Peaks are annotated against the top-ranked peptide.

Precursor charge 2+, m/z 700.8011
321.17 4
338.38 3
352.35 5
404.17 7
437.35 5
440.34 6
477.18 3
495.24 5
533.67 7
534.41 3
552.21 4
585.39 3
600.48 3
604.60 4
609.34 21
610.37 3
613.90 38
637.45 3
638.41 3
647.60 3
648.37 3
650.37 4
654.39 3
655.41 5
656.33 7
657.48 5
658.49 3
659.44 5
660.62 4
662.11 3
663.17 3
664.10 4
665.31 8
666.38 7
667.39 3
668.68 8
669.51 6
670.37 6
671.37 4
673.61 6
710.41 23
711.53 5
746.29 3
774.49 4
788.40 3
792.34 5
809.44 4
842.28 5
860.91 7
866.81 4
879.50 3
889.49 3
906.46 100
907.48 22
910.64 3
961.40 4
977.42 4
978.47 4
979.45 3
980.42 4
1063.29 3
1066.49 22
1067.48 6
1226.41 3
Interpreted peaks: 437.35 is y3 +VYR | 609.34 is y5 +GD | 710.41 is y6 +T | 809.44 is y7 +V | 906.46 is y8 +P | 1066.49 is y9 +C(cam) | 613.90 is y10^2+ +C(cam) | 495.24 is b4 | 792.34 is b7 +PVT | 321.17 is y2-17 | 889.49 is y8-17 | 477.18 is b4-18 | 610.37 is y5 isotope | 711.53 is y6 isotope | 907.48 is y8 isotope | 1067.48 is y9 isotope
Leading candidate: SSC(cam)C(cam)PVTGDVYR (0.99)
PTMs: carbamidomethylation on C3 and carbamidomethylation on C4
Chemical formula: C56H89N17O21S2
Calculated mass: 1399.5860 Da
Bond coverage: 7 of 11
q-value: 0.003
From protein: Catalase (Cat, P17336)
Species: Drosophila melanogaster
Neutral mass: 1399.588 Da
Cleavage: one end was not made by the enzyme
Residues whose order the peaks leave open: G8-D9, V10-R12

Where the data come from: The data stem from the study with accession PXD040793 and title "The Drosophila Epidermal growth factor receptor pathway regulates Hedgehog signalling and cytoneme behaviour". Species sampled: Drosophila melanogaster. Sample conditions: material: whole larvae; genotype: act-Gal4, Gal80ts > UAS-Ihog-RFP; treatment: RFP-Trap pull-down of Ihog-RFP; time: 18 h transgene expression; extract: RFP-Trap immunoprecipitate. The proteins had been digested by trypsin. Fragmentation by CID; spectra measured on LTQ Orbitrap Velos. MS2 resolution: low (0.5 m/z tolerance).